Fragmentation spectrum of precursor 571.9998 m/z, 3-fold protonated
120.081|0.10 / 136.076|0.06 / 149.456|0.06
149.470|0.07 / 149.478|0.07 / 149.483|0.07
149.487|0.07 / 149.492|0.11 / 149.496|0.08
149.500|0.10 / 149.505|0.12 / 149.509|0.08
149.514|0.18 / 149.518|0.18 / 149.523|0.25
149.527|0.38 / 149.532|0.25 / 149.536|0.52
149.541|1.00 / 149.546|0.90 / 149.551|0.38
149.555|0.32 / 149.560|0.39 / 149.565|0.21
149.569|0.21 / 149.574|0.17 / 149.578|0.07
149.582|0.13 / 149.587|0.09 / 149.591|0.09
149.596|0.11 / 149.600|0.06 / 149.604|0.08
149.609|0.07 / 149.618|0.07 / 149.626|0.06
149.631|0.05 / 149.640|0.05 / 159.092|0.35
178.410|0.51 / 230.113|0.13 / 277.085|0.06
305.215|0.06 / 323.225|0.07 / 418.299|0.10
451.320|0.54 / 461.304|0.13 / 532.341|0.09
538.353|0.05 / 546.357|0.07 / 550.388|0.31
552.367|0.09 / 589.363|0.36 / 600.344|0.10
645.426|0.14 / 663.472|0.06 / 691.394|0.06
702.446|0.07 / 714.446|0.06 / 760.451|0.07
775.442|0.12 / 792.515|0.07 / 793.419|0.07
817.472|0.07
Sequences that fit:
1. (+304.21)-GVQWM(+15.99)ELVK(+304.21) 99%
Mods: a TMTpro tag on the N-terminus, oxidation on M5 and a TMTpro tag on K9
Backbone bonds with an ion: 7 of 8
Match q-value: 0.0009
Organism: Homo sapiens
Order taken from the database: G1-V2
Ions assigned:
120.081|0.10 = n/a / 136.076|0.06 = n/a / 149.456|0.06 = n/a
149.470|0.07 = n/a / 149.478|0.07 = n/a / 149.483|0.07 = n/a
149.487|0.07 = n/a / 149.492|0.11 = n/a / 149.496|0.08 = n/a
149.500|0.10 = n/a / 149.505|0.12 = n/a / 149.509|0.08 = n/a
149.514|0.18 = n/a / 149.518|0.18 = n/a / 149.523|0.25 = n/a
149.527|0.38 = n/a / 149.532|0.25 = n/a / 149.536|0.52 = n/a
149.541|1.00 = n/a / 149.546|0.90 = n/a / 149.551|0.38 = n/a
149.555|0.32 = n/a / 149.560|0.39 = n/a / 149.565|0.21 = n/a
149.569|0.21 = n/a / 149.574|0.17 = n/a / 149.578|0.07 = n/a
149.582|0.13 = n/a / 149.587|0.09 = n/a / 149.591|0.09 = n/a
149.596|0.11 = n/a / 149.600|0.06 = n/a / 149.604|0.08 = n/a
149.609|0.07 = n/a / 149.618|0.07 = n/a / 149.626|0.06 = n/a
149.631|0.05 = n/a / 149.640|0.05 = n/a / 159.092|0.35 = immonium W
178.410|0.51 = n/a / 230.113|0.13 = n/a / 277.085|0.06 = n/a
305.215|0.06 = cleaved tag / 323.225|0.07 = n/a / 418.299|0.10 = n/a
451.320|0.54 = y1 / 461.304|0.13 = b2 / 532.341|0.09 = n/a
538.353|0.05 = n/a / 546.357|0.07 = n/a / 550.388|0.31 = y2
552.367|0.09 = n/a / 589.363|0.36 = b3 / 600.344|0.10 = n/a
645.426|0.14 = n/a / 663.472|0.06 = y3 / 691.394|0.06 = n/a
702.446|0.07 = n/a / 714.446|0.06 = n/a / 760.451|0.07 = n/a
775.442|0.12 = b4 / 792.515|0.07 = y4 / 793.419|0.07 = n/a
817.472|0.07 = n/a

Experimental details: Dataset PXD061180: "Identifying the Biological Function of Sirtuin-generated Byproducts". The sample was obtained from Homo sapiens. Conditions of this sample: strain: HCT116; material: cell lysate; extract: soluble fraction after 48-58 °C heat gradient; multiplexed treatments: water control, O-acetyl-ADP-ribose, ADP-ribose, nicotinamide, NAD, AMP (1 mM each). Digest: trypsin. Mass spectrometer Orbitrap Fusion Lumos, fragmentation HCD.